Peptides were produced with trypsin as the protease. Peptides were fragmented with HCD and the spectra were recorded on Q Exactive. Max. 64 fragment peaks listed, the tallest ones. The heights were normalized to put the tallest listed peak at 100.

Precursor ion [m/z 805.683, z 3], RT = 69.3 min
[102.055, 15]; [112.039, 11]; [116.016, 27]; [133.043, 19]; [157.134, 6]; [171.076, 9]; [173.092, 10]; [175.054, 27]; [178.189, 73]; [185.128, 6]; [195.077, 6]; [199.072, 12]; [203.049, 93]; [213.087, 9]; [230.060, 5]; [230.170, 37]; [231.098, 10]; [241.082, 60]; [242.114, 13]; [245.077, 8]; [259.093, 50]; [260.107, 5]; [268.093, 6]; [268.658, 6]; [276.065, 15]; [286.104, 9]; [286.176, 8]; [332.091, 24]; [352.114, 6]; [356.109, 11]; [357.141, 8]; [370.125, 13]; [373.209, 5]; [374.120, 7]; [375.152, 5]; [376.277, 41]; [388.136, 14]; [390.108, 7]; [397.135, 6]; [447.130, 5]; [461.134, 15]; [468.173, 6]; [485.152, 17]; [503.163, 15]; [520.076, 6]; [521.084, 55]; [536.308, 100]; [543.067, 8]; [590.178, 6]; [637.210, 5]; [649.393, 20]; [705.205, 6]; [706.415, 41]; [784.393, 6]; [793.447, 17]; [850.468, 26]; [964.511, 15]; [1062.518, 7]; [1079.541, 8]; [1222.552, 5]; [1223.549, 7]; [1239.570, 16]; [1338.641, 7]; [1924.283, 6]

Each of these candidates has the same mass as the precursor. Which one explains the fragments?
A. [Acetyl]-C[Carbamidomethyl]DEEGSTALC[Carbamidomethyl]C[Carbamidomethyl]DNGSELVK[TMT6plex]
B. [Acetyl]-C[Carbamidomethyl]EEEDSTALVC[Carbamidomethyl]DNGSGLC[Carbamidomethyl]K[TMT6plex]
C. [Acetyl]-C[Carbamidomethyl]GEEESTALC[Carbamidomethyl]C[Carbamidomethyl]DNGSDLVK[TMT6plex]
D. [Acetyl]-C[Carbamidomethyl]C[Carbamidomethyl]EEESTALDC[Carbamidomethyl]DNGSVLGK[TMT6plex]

Candidate B. The b and y ion matches total 2 for A, 16 for B, 2 for C and 2 for D.

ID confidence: very strong, 99%
Interpreted peaks:
m/z 102.055: imm(E)
m/z 133.043: imm(C(cam))
m/z 157.134: int(AL-CO)
m/z 173.092: int(TA)
m/z 175.054: a1+
m/z 185.128: int(AL)
m/z 203.049: b1+
m/z 230.170: whole tag
m/z 231.098: int(EE-CO)
m/z 241.082: int(EE-H2O)
m/z 245.077: int(ED)
m/z 259.093: int(EE)
m/z 260.107: int(VC[Carbamidomethyl])
m/z 268.658: y2++
m/z 276.065: int(C[Carbamidomethyl]D)
m/z 286.176: int(TAL)
m/z 332.091: b2+
m/z 356.109: int(EED-H2O)
m/z 370.125: int(EEE-H2O)
m/z 373.209: int(STAL)
m/z 374.120: int(EED)
m/z 375.152: int(DSTA)
m/z 376.277: y1+
m/z 388.136: int(EEE)
m/z 390.108: int(C[Carbamidomethyl]DN)
m/z 447.130: int(C[Carbamidomethyl]DNG)
m/z 461.134: b3+
m/z 503.163: int(EEED)
m/z 536.308: y2+
m/z 590.178: b4+
m/z 649.393: y3+
m/z 705.205: b5+
m/z 706.415: y4+
m/z 793.447: y5+
m/z 850.468: y6+
m/z 964.511: y7+
m/z 1062.518: y8-NH3+
m/z 1079.541: y8+
m/z 1222.552: y9-NH3+
m/z 1223.549: y9-NH3+ iso1
m/z 1239.570: y9+
m/z 1338.641: y10+